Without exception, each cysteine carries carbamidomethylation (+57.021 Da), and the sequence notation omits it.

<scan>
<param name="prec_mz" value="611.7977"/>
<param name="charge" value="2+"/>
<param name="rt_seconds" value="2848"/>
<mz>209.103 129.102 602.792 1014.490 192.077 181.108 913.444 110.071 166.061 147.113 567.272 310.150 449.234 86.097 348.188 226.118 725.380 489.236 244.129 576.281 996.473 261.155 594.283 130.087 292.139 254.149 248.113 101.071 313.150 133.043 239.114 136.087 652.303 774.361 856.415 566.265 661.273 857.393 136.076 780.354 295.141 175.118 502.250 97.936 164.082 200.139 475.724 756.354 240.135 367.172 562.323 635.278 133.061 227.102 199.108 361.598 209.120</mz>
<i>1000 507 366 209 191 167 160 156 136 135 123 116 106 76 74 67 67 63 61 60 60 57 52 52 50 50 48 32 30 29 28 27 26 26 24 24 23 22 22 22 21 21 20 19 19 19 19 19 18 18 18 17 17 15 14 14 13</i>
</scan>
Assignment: AHTGMYLTSNK [99%]
Modified residues: none
Elemental formula: C52H83N15O17S
Bonds covered: 10 of 10
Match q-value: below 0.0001
Protein: Fascin (NEMVEDRAFT_v1g182068, A7RUD3)
Location: 333-343
Protein's organism: Nematostella vectensis
Measured neutral mass: 1221.581 Da
Order not shown by the fragments: none
Peak labels: 209.10 -> b2; 129.10 -> y1-H2O; 602.79 -> precursor-H2O^2; 1014.49 -> y9; 181.11 -> a2; 913.44 -> y8; 110.07 -> imm. H; 147.11 -> y1; 567.27 -> y10-H2O^2; 310.15 -> b3; 449.23 -> y4; 86.10 -> imm. L/I; 348.19 -> y3; 725.38 -> y6; 244.13 -> y2-NH3; 576.28 -> y10^2; 996.47 -> y9-H2O; 261.16 -> y2; 130.09 -> y1-NH3; 292.14 -> b3-H2O; 239.11 -> internal HT; 774.36 -> b7; 856.42 -> y7; 661.27 -> b6; 857.39 -> b8-H2O; 136.08 -> imm. Y; 756.35 -> b7-H2O; 367.17 -> b4; 562.32 -> y5

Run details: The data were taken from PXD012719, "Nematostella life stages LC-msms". The biological source of the sample is Nematostella vectensis. Cleavage enzyme: trypsin. Instrument and fragmentation method: Q Exactive, HCD.